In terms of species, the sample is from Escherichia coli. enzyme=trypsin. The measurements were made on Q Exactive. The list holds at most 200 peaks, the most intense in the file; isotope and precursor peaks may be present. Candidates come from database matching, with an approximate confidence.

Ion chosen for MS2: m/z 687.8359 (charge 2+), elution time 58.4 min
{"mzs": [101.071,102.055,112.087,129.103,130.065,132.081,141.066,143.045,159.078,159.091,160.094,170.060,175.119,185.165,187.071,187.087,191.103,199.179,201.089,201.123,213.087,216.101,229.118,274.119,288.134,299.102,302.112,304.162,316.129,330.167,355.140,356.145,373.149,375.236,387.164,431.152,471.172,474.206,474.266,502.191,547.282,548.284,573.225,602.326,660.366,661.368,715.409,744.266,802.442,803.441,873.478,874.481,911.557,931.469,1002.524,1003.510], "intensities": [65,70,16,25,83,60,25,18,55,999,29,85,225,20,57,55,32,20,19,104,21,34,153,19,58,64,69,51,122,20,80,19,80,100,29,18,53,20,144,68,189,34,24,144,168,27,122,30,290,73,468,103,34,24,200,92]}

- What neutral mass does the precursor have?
  1373.657 Da, which is the difference m/z − 1.00728 multiplied by 2.

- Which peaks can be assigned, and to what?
  175.119 (y1 +R) | 304.162 (y2 +E) | 474.266 (y4 +GL) | 602.326 (y5 +Q) | 715.409 (y6 +L) | 802.442 (y7 +S) | 873.478 (y8 +A) | 1002.524 (y9 +E) | 187.071 (b2 +AD) | 373.149 (b3 +W) | 502.191 (b4 +E) | 573.225 (b5 +A) | 355.140 (b3-H2O) | 159.078 (a2) | 201.089 (EA internal) | 201.123 (SL internal) | 274.119 (DW-CO internal) | 288.134 (WE-CO internal) | 302.112 (DW internal) | 316.129 (WE internal) | 387.164 (WEA internal) | 431.152 (DWE internal) | 101.071 (Q immonium) | 102.055 (E immonium) | 112.087 (R-NH3 immonium) | 159.091 (W immonium) | 160.094 (W immonium iso1) | 356.145 (b3-H2O iso1) | 803.441 (y7 iso1) | 874.481 (y8 iso1)

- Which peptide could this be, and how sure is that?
  1. ADWEASLQGLER - 99%

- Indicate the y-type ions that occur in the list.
  y1, y2, y4, y5, y6, y7, y8 and y9.